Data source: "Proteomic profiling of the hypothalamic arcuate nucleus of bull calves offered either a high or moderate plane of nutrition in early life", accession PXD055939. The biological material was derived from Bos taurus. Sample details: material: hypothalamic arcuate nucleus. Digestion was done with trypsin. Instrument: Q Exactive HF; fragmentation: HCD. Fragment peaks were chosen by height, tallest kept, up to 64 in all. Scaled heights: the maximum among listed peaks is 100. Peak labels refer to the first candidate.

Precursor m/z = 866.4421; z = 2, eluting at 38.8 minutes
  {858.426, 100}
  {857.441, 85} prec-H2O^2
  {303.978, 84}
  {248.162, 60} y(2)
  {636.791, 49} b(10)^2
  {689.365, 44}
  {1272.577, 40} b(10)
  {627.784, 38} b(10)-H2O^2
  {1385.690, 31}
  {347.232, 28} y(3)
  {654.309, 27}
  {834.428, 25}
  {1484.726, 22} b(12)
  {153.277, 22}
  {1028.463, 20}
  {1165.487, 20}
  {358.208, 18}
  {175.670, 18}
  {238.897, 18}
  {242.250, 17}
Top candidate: QERQELEETEIVTK
Certainty: 60%
Also possible: anything else, probability 40%
Neutral mass: 1730.870 Da